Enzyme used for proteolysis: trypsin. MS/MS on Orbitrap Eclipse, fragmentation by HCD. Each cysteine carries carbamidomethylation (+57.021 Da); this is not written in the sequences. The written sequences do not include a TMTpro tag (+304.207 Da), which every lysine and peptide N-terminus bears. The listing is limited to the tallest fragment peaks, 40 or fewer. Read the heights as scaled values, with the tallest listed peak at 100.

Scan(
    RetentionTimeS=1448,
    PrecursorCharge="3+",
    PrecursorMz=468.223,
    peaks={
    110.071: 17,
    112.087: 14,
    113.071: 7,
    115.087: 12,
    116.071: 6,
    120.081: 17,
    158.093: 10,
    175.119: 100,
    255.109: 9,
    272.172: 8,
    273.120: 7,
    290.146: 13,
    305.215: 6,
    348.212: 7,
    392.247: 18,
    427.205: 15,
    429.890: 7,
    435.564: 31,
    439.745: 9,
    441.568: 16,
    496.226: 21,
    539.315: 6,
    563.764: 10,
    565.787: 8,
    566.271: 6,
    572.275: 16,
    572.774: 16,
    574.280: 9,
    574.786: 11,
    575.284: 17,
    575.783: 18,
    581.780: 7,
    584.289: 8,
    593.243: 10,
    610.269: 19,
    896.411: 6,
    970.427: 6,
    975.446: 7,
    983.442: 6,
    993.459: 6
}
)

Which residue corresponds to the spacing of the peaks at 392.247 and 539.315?
A gap of 147.068 fits phenylalanine (F), residue mass 147.068.

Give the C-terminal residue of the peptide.
That is arginine (R).

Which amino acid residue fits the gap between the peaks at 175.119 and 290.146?
Gap of 115.027 observed, consistent with residue mass 115.027 for aspartate (D).

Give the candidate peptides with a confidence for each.
SFRNS(ph)HDR
Estimated confidence: near certain, 99%

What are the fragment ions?
y1 175.119, y2 290.146, y3 427.205, b1 392.247, b2 539.315, b3++ 348.212, y1-NH3 158.093, y2-NH3 273.120, y4-H3PO4 496.226, y5-H3PO4 610.269, b5-H3PO4++ 439.745, b7-H3PO4++ 565.787, p-H3PO4+++ 435.564, Imm-H 110.071, Imm-R-NH3 112.087, Imm-F 120.081, tag ion 305.215

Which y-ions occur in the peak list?
y1, y2 and y3.

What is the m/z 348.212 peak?
The signal at m/z 348.212 is annotated b3++: the first 3 residues (SFR), charge 2+.

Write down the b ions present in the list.
b1, b2 and b3.

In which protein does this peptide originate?
RNA-binding protein, putative (PF3D7_1110400, Q8IIQ7), residues 1341 to 1348.